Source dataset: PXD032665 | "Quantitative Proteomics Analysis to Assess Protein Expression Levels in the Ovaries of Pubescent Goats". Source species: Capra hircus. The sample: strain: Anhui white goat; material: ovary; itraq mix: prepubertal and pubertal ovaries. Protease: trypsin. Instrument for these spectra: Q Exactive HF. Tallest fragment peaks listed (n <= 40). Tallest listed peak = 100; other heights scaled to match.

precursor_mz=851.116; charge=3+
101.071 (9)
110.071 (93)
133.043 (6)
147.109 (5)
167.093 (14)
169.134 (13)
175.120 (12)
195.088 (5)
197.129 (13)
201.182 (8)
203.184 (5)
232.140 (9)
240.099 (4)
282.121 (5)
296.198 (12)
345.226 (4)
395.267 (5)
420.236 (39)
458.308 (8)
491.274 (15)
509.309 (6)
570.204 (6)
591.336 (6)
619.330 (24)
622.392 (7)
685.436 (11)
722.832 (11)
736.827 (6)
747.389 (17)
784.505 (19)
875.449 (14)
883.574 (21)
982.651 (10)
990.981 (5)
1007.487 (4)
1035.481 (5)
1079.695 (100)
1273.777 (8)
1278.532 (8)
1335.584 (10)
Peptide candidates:
#1 (itraq8)-DAQQQC(cam)QDGHPVVVNILIGR [high]
Modifications: an iTRAQ 8-plex tag on the N-terminus and carbamidomethylation on C6
Formula: C101[13C]7H179N34[15N]O34S
Matched intensity: 91%
Precursor neutral mass: 2550.326 Da
Interpreted peaks:
1079.70  y(10)
110.07  immonium H
420.24  b(1)
619.33  b(3)
883.57  y(8)
784.51  y(7)
747.39  b(4)
491.27  b(2)
167.09  GH-CO internal
875.45  b(5)
197.13  PV internal
169.13  PV-CO internal
296.20  PVV internal
175.12  y(1)
685.44  y(6)
982.65  y(9)
1335.58  b(9)
101.07  immonium Q
232.14  y(2)
1273.78  y(12)
458.31  y(4)
622.39  PVVVNI internal
509.31  PVVVN internal
591.34  a(3)
736.83  b(10)^2+
133.04  immonium C(cam)
195.09  GH internal
395.27  PVVV internal
990.98  b(15)^2+
1035.48  b(6)
345.23  y(3)
1007.49  a(6)